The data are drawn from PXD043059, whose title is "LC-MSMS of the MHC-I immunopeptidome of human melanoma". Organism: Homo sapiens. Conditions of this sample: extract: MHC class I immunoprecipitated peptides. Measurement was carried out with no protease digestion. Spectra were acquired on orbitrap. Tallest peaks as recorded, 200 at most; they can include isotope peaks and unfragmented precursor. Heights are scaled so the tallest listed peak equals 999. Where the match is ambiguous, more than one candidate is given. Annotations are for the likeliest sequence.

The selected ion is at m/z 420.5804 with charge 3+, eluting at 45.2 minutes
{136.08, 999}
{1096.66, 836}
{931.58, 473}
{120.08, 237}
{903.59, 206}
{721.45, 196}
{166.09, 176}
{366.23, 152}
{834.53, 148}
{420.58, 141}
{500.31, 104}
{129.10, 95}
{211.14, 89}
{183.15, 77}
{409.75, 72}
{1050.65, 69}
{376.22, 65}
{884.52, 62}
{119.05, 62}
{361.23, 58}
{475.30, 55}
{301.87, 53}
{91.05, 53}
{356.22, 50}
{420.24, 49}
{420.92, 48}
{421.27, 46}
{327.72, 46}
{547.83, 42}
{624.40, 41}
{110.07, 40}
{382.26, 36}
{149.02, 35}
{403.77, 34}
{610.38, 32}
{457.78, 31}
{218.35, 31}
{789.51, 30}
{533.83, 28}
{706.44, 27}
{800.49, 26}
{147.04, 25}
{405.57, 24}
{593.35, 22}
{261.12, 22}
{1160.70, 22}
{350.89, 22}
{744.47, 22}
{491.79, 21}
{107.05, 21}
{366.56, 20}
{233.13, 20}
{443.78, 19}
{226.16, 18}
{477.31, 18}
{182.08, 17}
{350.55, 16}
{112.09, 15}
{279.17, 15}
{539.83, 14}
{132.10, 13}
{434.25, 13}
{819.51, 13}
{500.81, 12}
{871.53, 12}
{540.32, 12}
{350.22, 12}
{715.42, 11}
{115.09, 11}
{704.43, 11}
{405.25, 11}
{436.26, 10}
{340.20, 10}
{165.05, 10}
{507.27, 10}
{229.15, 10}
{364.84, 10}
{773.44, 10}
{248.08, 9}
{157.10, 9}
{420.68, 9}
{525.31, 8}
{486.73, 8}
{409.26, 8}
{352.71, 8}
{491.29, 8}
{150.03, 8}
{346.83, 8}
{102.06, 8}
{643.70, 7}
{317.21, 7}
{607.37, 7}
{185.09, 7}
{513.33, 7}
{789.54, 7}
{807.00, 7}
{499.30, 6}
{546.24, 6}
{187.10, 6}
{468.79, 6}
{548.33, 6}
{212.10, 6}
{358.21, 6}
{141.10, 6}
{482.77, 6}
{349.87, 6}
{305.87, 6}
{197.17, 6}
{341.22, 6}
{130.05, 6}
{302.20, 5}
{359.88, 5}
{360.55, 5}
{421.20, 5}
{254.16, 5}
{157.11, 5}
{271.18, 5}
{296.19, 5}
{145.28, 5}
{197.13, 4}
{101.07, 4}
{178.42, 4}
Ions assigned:
mz,ion
112.09,imm(R-NH3)
120.08,imm(F)
136.08,imm(Y)
166.09,y1
183.15,int(PL-CO)
211.14,int(PL)
212.10,int(PN)
226.16,int(PK)
233.13,a2
254.16,int(RP)
261.12,b2
279.17,y2
340.20,int(PNK)
358.21,y6^2
361.23,a3
366.23,y9^3
366.56,y9^3 isotope
376.22,y3
382.26,int(PKR)
420.58,precursor^3
420.92,precursor^3 isotope
434.25,b7-NH3^2
436.26,y7^2
482.77,b8-NH3^2
491.29,b8^2
491.79,y8-NH3^2
500.31,y8^2
500.81,y8^2 isotope
540.32,y9-NH3^2
547.83,b9^2
548.33,b9^2 isotope
593.35,int(PKRPN)
715.42,y6
721.45,int(PKRPNK)
871.53,y7
884.52,b7
1096.66,y9
Assignment: YPKRPNKPLF
Estimated probability: 0.99
PTMs: none | Chemical formula: C61H94N16O13 | Mass error: +0.6 ppm | Share of listed intensity explained: 60% | Bond coverage: 7 of 9 | Protein: NAD(P)H-hydrate epimerase (NAXE, Q8NCW5) | Residues: 142-151 | Species: Homo sapiens | Observed mass: 1258.719 Da | Order not shown by the fragments: P5-K7